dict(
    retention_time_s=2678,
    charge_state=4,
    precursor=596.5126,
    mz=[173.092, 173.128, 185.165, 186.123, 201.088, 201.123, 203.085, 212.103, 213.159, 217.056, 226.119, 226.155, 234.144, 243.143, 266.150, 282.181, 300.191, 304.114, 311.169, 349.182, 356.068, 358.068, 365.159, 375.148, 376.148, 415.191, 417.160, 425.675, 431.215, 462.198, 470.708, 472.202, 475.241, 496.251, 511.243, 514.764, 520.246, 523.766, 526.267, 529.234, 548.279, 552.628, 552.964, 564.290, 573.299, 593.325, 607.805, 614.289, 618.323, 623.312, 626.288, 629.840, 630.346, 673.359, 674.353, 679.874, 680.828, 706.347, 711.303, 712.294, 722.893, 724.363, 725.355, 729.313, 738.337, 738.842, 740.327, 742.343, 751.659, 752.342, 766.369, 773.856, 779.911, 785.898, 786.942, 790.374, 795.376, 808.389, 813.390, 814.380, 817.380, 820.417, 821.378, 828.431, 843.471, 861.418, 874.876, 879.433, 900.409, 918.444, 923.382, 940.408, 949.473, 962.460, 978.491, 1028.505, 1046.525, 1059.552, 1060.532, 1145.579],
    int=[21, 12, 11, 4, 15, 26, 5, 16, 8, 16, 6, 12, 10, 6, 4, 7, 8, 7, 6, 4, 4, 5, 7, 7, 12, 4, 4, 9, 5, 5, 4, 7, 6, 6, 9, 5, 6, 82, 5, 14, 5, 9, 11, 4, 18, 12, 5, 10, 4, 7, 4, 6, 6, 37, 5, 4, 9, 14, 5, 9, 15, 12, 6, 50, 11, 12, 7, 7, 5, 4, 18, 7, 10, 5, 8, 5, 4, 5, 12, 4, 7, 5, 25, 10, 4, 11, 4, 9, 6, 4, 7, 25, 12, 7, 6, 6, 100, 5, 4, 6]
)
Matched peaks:
593.325 → y6
843.471 → y8 +HI
1059.552 → y10 +SE
623.312 → y11^2 +W
680.828 → y12^2 +D
738.337 → y13^2 +D
773.856 → y14^2 +A
817.380 → y15^2 +S
874.876 → y16^2 +D
304.114 → b3 +TSD
375.148 → b4 +A
472.202 → b5 +P
738.842 → y13^2 iso1
What it could be:
  TSDAPYDSADDWSEHISSSGKK	0.90
Elemental formula: C100H147N27O41 | Theoretical neutral mass: 2382.0248 Da | Error: -1.5 ppm | Share of listed intensity explained: 9% | Backbone bonds with an ion: 12 of 21
Another precursor seems to contribute: AENKGNDPNVSLVPKDGTGWASK/4 at m/z 596.80, with b2 201.088, y2 234.144, y5 548.279, b6 614.289, y7 706.347, b7 729.313, y8 821.378, b9 940.408, y9 949.473, y10 1046.525

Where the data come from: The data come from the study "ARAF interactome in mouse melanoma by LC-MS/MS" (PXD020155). Species of origin: Mus musculus. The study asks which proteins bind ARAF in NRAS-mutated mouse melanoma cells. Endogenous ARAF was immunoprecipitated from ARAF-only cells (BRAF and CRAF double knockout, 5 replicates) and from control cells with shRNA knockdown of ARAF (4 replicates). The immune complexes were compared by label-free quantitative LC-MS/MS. Sample conditions: strain: NRAS-mutated mouse melanoma cells; material: cultured melanoma cells; medium: HAM F-12 with 10% fetal bovine serum; extract: anti-ARAF immunoprecipitation, on-bead tryptic digest. Enzymatic digestion was performed using trypsin. Mass spectrometer: Q Exactive HF-X. Fragmentation method: HCD.